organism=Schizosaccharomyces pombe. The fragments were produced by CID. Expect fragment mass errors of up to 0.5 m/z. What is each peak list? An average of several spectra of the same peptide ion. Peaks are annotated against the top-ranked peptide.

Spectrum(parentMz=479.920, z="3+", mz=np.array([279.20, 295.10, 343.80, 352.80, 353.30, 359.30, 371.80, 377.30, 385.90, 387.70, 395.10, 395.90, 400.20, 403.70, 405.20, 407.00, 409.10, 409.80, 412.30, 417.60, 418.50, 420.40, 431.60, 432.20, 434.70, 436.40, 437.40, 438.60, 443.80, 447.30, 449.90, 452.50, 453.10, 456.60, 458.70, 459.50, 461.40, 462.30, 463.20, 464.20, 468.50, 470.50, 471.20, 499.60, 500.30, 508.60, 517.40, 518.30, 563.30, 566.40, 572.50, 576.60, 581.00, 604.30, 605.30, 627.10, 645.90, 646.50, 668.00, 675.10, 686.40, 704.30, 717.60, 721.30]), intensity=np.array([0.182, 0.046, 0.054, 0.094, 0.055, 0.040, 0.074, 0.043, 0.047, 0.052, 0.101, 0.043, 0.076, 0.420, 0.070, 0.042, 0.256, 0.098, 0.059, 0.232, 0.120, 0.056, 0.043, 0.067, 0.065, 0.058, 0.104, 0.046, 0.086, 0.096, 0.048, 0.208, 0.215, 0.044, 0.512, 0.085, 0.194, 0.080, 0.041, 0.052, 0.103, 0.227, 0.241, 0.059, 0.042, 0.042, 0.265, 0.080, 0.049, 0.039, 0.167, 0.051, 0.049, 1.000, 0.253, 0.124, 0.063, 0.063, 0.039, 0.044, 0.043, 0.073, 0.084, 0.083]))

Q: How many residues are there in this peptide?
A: 13 residues long.

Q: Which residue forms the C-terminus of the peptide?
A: Lysine, symbol K.

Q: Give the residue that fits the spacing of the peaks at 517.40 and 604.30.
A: Between the peaks lies a gap of 86.90, matching serine (S), for which the residue mass is 87.03.

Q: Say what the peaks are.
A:
* 604.30 = y6+
* 517.40 = y5+
* 605.30 = y6+ iso1
* 417.60 = b7++
* 452.50 = b8-H2O++
* 461.40 = b8++
* 572.50 = y11++
* 717.60 = y7+
* 721.30 = b6+
* 518.30 = y5+ iso1
* 295.10 = b2+

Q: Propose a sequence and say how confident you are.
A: {"M[Oxidation]M[Oxidation]KPSNISISAVK": 0.99}